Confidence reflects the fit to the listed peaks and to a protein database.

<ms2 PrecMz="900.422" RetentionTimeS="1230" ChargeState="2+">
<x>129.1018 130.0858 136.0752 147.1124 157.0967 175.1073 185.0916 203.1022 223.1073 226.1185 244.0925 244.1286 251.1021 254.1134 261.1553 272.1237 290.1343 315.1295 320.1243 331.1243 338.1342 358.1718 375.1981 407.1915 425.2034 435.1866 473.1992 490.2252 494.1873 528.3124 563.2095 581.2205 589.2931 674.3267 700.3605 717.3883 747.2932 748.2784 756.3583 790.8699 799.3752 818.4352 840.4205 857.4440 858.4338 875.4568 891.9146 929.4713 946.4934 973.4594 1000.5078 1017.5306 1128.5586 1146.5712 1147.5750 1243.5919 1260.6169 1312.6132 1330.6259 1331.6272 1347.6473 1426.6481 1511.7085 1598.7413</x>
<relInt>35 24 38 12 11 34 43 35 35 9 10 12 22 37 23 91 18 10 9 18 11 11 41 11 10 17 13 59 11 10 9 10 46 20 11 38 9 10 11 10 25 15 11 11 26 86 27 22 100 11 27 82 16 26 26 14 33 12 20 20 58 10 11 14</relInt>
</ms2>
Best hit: TTSYSNEAAGTKVDNNK
Conf.: almost certain
Runners-up: n/a
Molecular formula: C73H118N22O31 | Calculated mass: 1798.8333 Da | Matched intensity: 86% | Bond coverage: 15 of 16 | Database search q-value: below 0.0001 | Order taken from the database: none
Peak annotations: 129.1018 (y1-H2O) | 130.0858 (y1-NH3) | 136.0752 (immonium Y) | 147.1124 (y1) | 175.1073 (a2) | 185.0916 (b2-H2O) | 203.1022 (b2) | 223.1073 (SY-CO internal) | 244.0925 (NE internal) | 244.1286 (y2-NH3) | 251.1021 (SY internal) | 261.1553 (y2) | 272.1237 (b3-H2O) | 290.1343 (b3) | 315.1295 (NEA internal) | 320.1243 (SYS-H2O internal) | 331.1243 (SNE internal) | 338.1342 (SYS internal) | 358.1718 (y3-NH3) | 375.1981 (y3) | 435.1866 (b4-H2O) | 473.1992 (y4-NH3) | 490.2252 (y4) | 494.1873 (YSNE internal) | 589.2931 (y5) | 674.3267 (y13 2+) | 700.3605 (y6-NH3) | 717.3883 (y6) | 799.3752 (y15 2+) | 818.4352 (y7) | 857.4440 (y8-H2O) | 858.4338 (y8-NH3) | 875.4568 (y8) | 891.9146 (precursor-NH3 2+) | 929.4713 (y9-NH3) | 946.4934 (y9) | 1000.5078 (y10-NH3) | 1017.5306 (y10) | 1128.5586 (y11-H2O) | 1146.5712 (y11) | 1147.5750 (y11 isotope) | 1243.5919 (y12-NH3) | 1260.6169 (y12) | 1330.6259 (y13-NH3) | 1331.6272 (y13-NH3 isotope) | 1347.6473 (y13)

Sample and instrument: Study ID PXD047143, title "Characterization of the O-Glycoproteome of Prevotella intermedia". Derived from Prevotella intermedia ATCC 25611 = DSM 20706. The proteins had been digested by trypsin. Acquired on Orbitrap Fusion Lumos.